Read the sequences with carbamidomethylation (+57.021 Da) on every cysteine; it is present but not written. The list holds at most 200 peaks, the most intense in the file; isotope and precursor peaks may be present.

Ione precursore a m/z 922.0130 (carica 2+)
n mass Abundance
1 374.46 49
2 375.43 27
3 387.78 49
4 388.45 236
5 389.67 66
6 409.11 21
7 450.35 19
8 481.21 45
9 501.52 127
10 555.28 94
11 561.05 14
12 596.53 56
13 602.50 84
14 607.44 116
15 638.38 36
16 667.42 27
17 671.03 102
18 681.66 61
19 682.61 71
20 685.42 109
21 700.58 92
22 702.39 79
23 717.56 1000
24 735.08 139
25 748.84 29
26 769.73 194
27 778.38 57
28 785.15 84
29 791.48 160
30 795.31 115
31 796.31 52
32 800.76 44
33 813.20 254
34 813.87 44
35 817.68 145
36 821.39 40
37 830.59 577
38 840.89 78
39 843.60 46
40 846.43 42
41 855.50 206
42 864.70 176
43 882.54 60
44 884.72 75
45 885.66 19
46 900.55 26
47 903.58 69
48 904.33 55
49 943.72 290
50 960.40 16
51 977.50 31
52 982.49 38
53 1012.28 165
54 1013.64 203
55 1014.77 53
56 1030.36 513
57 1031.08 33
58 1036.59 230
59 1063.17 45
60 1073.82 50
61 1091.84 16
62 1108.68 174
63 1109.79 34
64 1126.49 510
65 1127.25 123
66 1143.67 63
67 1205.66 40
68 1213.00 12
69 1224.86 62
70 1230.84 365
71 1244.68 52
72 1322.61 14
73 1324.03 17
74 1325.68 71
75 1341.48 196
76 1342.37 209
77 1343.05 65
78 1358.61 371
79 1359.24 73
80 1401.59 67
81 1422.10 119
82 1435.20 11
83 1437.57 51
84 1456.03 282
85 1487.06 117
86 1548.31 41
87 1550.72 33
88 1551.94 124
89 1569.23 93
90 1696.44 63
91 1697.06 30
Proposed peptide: DQLQQSLSLIDTLLQK
Confidence in the match: almost certain
Molecular formula: C80H139N21O28; Theoretical neutral mass: 1842.0098 Da; Share of listed intensity explained: 59%; Backbone bonds with an ion: 14 of 15; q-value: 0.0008; Measured neutral mass: 1842.011 Da; Order not fixed by the main ion series: L14-Q15
Fragment ions: 717.56 -> y(6); 830.59 -> y(7); 1030.36 -> y(9); 1126.49 -> b(10); 1358.61 -> y(12); 1230.84 -> y(11); 943.72 -> y(8); 1456.03 -> b(13); 388.45 -> y(3); 1013.64 -> b(9); 864.70 -> y(15)^2; 1108.68 -> b(10)-H2O; 735.08 -> y(13)-H2O^2; 501.52 -> y(4); 1551.94 -> b(14)-NH3; 1487.06 -> y(13); 795.31 -> b(7)-H2O; 671.03 -> y(12)-H2O^2; 700.58 -> b(6) or y(6)-NH3; 602.50 -> y(5); 682.61 -> b(6)-H2O; 1325.68 -> b(12)-NH3; 1143.67 -> y(10); 1224.86 -> b(11)-NH3; 882.54 -> b(8)-H2O; 596.53 -> b(5)-NH3; 1014.77 -> b(9) isotope; 796.31 -> b(7)-H2O isotope; 800.76 -> y(14)^2; 1697.06 -> b(15); 900.55 -> b(8)

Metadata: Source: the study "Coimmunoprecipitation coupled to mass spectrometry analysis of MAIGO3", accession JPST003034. The sample under study is from Arabidopsis thaliana. Digest: trypsin. MS instrument: LTQ Orbitrap. MS2 resolution: low (0.5 m/z tolerance).